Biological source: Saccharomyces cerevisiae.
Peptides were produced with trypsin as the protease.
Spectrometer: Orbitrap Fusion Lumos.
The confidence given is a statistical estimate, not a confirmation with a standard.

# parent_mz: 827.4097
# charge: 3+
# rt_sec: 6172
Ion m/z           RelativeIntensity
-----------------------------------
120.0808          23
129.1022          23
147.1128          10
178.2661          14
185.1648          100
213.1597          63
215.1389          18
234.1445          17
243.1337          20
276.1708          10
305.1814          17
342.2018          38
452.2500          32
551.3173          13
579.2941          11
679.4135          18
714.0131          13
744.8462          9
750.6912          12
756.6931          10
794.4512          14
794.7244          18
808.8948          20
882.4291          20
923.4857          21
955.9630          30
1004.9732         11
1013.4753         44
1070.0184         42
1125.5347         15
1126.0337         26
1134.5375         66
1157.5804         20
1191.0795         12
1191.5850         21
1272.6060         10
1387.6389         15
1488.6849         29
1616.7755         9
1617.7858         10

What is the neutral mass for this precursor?
Applying (m/z − 1.00728) × 3 yields 2479.207 Da.

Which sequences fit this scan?
VLEIDFFKTDDSFEDKVFASK, almost certain

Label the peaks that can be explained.
147.1128 [y1 +K], 234.1445 [y2 +S], 305.1814 [y3 +A], 452.2500 [y4 +F], 551.3173 [y5 +V], 679.4135 [y6 +K], 923.4857 [y8 +ED], 1157.5804 [y10 +SF], 579.2941 [y10^2+], 1272.6060 [y11 +D], 1387.6389 [y12 +D], 1488.6849 [y13 +T], 744.8462 [y13^2+], 1616.7755 [y14 +K], 808.8948 [y14^2+], 882.4291 [y15^2+ +F], 955.9630 [y16^2+ +F], 1013.4753 [y17^2+ +D], 1070.0184 [y18^2+ +I], 1134.5375 [y19^2+ +E], 756.6931 [y19^3+], 1191.0795 [y20^2+ +L], 213.1597 [b2 +VL], 342.2018 [b3 +E], 129.1022 [y1-H2O], 1125.5347 [y19-H2O^2+], 1126.0337 [y19-NH3^2+], 1191.5850 [b10-NH3], 185.1648 [a2], 215.1389 [int(LE-CO)], 243.1337 [int(LE)], 276.1708 [int(FK)], 120.0808 [immonium F], 1617.7858 [y14 isotope]